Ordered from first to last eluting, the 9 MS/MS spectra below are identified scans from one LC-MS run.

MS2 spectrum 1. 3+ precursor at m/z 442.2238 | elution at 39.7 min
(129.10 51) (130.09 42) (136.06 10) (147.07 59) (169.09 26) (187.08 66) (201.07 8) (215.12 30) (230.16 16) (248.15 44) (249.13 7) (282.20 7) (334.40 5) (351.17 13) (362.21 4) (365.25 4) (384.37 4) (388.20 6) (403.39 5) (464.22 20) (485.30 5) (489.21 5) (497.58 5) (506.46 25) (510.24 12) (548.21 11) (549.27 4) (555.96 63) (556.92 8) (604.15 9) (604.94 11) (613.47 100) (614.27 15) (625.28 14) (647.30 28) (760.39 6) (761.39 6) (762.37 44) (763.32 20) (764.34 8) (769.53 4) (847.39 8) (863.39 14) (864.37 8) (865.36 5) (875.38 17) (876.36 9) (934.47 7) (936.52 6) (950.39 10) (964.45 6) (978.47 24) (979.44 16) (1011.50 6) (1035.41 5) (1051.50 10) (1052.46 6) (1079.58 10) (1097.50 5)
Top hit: VDVFREDLCTK 90%
Fragment annotation: y_10++ (613.47); a_2 (187.08); y_9++ (555.96); y_1 (147.07); y_1-H2O (129.10); y_2 (248.15); b_2 (215.12); y_8++ (506.46); y_4 (464.22); y_2-H2O (230.16); y_3 (351.17); y_7-NH3 (847.39); y_8 (1011.50)

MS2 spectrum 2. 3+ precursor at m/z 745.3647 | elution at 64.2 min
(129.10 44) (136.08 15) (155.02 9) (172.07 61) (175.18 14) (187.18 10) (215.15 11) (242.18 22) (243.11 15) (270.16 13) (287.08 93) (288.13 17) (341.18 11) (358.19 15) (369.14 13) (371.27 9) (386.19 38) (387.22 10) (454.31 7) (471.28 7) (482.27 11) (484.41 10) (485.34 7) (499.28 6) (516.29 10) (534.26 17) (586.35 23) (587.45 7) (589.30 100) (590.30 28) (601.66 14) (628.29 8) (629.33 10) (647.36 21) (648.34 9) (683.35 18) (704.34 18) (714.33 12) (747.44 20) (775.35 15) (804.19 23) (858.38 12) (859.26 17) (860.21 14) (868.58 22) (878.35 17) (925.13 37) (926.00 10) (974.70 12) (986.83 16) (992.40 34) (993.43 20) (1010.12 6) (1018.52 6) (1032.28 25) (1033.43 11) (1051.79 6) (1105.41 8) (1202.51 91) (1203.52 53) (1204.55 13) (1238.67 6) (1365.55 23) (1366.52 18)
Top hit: NGDVIELKYPLNCADPTSER 90%
Fragment annotation: y_5 (589.30); b_3 (287.08); y_11 (1202.51); b_2 (172.07); y_11 iso1 (1203.52); b_4 (386.19); y_16++ (925.13); y_9 (992.40); y_5 iso1 (590.30); y_18++ (1032.28); y_12 (1365.55); y_14++ (804.19); y_15++ (868.58); y_13++ (747.44); y_9 iso1 (993.43); y_12 iso1 (1366.52); y_6 (704.34); y_12++ (683.35); y_8 (878.35); imm(Y) (136.08); y_7 (775.35); a_4 (358.19); y_11++ (601.66); y_1 (175.18); b_4-NH3 (369.14); b_3-NH3 (270.16); y_17++ (974.70); b_5-NH3 (482.27); b_4 iso1 (387.22); b_2-NH3 (155.02); y_10 (1105.41); b_6 (628.29); a_5 (471.28); b_5 (499.28)

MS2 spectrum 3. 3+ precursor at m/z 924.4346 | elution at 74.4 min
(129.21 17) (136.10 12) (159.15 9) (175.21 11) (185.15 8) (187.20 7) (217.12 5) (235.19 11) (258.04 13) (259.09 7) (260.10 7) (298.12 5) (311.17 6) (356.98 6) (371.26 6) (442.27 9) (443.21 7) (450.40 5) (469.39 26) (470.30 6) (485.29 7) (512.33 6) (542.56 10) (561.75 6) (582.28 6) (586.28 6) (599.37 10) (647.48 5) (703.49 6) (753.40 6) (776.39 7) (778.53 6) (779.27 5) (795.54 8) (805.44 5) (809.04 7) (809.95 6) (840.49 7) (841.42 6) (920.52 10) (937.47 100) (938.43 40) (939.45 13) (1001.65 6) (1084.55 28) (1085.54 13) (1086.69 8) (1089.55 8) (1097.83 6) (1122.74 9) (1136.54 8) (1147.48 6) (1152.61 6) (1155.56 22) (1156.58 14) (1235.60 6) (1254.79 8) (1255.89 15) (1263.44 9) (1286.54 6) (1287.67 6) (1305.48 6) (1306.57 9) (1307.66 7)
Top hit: IGLNNSPVNGNSSCQMAFPSSQSLYR 90%
Fragment annotation: y_8 (937.47); y_8 iso1 (938.43); y_9 (1084.55); y_8++ (469.39); y_10 (1155.56); y_10 iso1 (1156.58); y_9 iso1 (1085.54); imm(Y) (136.10); y_1 (175.21); y_8-NH3 (920.52); b_6 (599.37); b_8 (795.54); y_7 (840.49); b_16++ (809.04); b_6-NH3 (582.28); y_6 (753.40); b_8-NH3 (778.53); y_11 iso1 (1287.67); y_23-H2O++ (1235.60); b_5 (512.33); y_11 (1286.54)

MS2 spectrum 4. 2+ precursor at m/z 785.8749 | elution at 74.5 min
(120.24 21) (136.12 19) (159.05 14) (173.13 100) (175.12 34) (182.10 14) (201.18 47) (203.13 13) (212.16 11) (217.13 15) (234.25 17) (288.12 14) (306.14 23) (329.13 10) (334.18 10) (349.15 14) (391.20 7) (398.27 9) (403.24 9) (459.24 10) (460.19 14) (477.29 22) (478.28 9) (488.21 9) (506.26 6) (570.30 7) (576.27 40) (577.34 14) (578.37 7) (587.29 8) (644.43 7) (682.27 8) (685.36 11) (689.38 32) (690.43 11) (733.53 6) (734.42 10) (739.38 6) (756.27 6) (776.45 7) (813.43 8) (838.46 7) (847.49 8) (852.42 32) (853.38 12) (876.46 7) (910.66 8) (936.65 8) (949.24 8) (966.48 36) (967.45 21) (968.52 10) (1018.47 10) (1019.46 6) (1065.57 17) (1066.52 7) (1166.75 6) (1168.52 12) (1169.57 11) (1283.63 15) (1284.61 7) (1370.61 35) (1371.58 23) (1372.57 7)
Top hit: SLSDCVNYIVQDSK 90%
Fragment annotation: a_2 (173.13); b_2 (201.18); y_5 (576.27); y_8 (966.48); y_12 (1370.61); y_7 (852.42); y_6 (689.38); y_12 iso1 (1371.58); y_4 (477.29); y_8 iso1 (967.45); imm(Y) (136.12); y_2 (234.25); y_9 (1065.57); y_2-NH3 (217.13); y_11 (1283.63); y_3 (349.15); b_3 (288.12); y_5 iso1 (577.34); y_4-NH3 (460.19); y_10 (1168.52); y_7 iso1 (853.38); y_6 iso1 (690.43); y_10 iso1 (1169.57); y_4-H2O (459.24); b_5-H2O (488.21); y_4 iso1 (478.28); b_4 (403.24); b_6-H2O (587.29); y_11 iso1 (1284.61); b_5 (506.26); y_13-H2O++ (733.53)

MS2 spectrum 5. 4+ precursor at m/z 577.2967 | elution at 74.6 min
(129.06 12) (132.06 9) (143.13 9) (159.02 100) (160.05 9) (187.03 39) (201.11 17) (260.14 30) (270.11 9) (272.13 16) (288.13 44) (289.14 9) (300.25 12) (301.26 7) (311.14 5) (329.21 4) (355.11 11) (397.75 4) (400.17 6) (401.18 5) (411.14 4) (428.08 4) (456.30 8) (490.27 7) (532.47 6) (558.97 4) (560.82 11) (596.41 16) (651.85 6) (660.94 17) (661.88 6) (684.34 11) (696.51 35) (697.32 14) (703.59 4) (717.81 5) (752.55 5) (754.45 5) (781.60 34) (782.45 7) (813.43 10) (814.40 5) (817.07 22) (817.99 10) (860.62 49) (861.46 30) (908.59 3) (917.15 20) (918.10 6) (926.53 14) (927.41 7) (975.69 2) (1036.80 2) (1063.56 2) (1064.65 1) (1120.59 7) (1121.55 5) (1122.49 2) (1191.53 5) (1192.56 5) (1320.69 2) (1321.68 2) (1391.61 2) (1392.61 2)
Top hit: SVTWISAGLAEAGHLEGHCLVR 90%
Fragment annotation: imm(W) (159.02); y_17++ (860.62); b_3 (288.13); b_2 (187.03); y_13++ (696.51); y_15++ (781.60); a_3 (260.14); y_16++ (817.07); y_18++ (917.15); y_12++ (660.94); y_11++ (596.41); y_8 (926.53); y_10++ (560.82); y_6 (684.34); y_7 (813.43); b_3-H2O (270.11); b_4-H2O (456.30); y_10 (1120.59); y_4 (490.27); y_8 iso1 (927.41); y_9++ (532.47); y_12-H2O++ (651.85); y_10 iso1 (1121.55); y_11 (1191.53); y_7 iso1 (814.40); y_11 iso1 (1192.56); y_12 (1320.69); y_13 (1391.61); y_9 (1063.56); y_13 iso1 (1392.61); y_12 iso1 (1321.68); y_9 iso1 (1064.65)

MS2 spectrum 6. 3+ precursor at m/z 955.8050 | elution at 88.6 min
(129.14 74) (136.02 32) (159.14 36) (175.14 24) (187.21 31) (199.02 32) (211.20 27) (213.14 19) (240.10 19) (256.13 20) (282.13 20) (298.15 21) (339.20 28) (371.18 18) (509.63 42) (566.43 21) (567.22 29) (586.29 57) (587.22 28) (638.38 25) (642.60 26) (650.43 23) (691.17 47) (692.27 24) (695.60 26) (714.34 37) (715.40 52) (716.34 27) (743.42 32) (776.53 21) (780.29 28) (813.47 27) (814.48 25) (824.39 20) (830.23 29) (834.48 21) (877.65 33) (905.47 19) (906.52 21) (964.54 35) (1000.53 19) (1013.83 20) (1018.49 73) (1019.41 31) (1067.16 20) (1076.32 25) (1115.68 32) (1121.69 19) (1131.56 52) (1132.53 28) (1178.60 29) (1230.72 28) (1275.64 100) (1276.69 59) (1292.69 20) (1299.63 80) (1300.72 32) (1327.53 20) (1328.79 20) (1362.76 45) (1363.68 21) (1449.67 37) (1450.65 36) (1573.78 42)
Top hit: TPGESSAISMGIVSVSSPDVSSVSELTNK 99%
Precursor error: -1.0 ppm
Fragment annotation: y_12 (1275.64); b_14-H2O (1299.63); y_1-H2O (129.14); b_11 (1018.49); y_12 iso1 (1276.69); b_12 or b_24++ (1131.56); a_8 (715.40); y_13 (1362.76); y_14 (1449.67); y_14 iso1 (1450.65); y_9 (964.54); y_8 (877.65); b_2 (199.02); b_14-H2O iso1 (1300.72); b_8 (743.42); b_11 iso1 (1019.41); y_11 (1178.60); b_13 (1230.72); y_12++ (638.38); b_14-H2O++ (650.43); y_13 iso1 (1363.68); b_12++ (566.43); b_3 (256.13); b_11-H2O (1000.53)

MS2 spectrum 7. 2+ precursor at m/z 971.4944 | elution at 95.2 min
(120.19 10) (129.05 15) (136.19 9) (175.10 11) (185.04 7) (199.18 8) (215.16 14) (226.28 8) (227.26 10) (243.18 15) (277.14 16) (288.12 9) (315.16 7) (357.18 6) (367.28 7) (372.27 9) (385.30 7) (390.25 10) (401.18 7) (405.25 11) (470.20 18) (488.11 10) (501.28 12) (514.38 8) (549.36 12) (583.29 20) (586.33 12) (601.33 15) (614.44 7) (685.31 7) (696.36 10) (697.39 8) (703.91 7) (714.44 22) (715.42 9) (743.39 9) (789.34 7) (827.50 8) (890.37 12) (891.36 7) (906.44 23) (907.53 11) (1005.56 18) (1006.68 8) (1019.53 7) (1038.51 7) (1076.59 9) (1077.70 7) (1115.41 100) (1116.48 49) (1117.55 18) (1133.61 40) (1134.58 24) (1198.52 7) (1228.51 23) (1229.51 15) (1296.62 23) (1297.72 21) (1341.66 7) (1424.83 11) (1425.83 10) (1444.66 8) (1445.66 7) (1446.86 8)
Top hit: LLSALCILPQPEDMNER 90%
Fragment annotation: y_9 (1115.41); y_9 iso1 (1116.48); y_10 (1228.51); b_7 (714.44); b_6-H2O (583.29); b_6 (601.33); y_10 iso1 (1229.51); y_4 or y_9-H2O++ (549.36); y_7 (890.37); y_1 (175.10); b_2 (227.26); b_7-H2O (696.36); b_7 iso1 (715.42); a_2 (199.18); b_8 (827.50); y_12 (1444.66); y_12 iso1 (1445.66); b_4 (385.30); y_11 (1341.66); b_4-H2O (367.28); y_7 iso1 (891.36); y_3-NH3 (401.18); a_4 (357.18)

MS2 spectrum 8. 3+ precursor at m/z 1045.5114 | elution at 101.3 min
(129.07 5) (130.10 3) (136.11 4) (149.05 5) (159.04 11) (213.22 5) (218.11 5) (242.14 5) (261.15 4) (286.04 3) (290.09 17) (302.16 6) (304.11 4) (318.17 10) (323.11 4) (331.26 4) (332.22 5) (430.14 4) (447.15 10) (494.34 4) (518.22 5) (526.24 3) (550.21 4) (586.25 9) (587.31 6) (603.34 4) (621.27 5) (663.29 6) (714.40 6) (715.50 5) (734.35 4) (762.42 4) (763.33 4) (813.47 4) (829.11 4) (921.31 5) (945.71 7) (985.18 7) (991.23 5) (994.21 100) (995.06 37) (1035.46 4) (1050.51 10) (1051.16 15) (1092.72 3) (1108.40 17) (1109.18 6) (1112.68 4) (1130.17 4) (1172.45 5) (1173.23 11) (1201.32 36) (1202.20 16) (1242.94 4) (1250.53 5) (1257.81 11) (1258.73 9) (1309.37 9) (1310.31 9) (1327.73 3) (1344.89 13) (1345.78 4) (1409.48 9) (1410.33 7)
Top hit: WMEACLGEDLPPTTELEEGLRNGVYLAK 90%
Fragment annotation: y_18++ (994.21); y_22++ (1201.32); a_2 (290.09); y_20++ or b_20++ (1108.40); y_25++ (1344.89); imm(W) (159.04); y_23++ (1257.81); b_2 (318.17); y_19++ (1050.51); b_3 (447.15); y_24++ (1309.37); y_26++ (1409.48); y_17++ (945.71); y_2 (218.11); b_5 (621.27); b_4 (518.22); y_1-H2O (129.07); b_9 (1035.46); y_4 (494.34); imm(Y) (136.11); y_3 (331.26); b_6 (734.35)

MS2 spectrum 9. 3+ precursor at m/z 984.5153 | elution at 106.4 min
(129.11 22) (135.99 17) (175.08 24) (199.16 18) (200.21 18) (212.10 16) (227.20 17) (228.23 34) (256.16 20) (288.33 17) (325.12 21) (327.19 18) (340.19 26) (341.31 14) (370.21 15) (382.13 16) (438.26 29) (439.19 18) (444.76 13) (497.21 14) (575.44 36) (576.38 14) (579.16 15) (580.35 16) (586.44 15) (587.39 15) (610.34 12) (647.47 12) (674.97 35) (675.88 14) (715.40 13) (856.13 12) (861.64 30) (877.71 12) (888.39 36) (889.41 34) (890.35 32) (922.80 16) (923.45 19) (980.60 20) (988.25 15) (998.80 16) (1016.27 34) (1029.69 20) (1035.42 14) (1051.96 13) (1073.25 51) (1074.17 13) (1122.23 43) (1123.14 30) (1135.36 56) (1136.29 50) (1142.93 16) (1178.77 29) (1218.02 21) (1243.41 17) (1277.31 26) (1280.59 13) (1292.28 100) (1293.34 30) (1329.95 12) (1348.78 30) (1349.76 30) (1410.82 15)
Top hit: AALNPEIVSVIPNAVDPTDFTPDPFRR 90%
Precursor error: +1.8 ppm
Fragment annotation: y_20++ (1122.23); y_4 (575.44); y_7 (888.39); y_11++ (674.97); a_3 (228.23); y_11 or y_24++ (1348.78); y_23+++ (861.64); y_21++ (1178.77); y_1 (175.08); b_3 (256.16); y_16++ (923.45); y_4++ (288.33); y_22++ (1243.41); b_4 (370.21); y_8 (1035.42); y_4 iso1 (576.38); y_7++ (444.76)

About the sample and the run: Taxonomy: Homo sapiens. The sample: strain: HEK; material: cell lysate; extract: GFP-Trap immunoprecipitation, on-bead trypsin/LysC digest; time: 2 days after transfection. The sample was digested using trypsin. The measurements used Orbitrap Fusion as the mass spectrometer and HCD for fragmentation. Fragment m/z values are accurate only to about 0.5.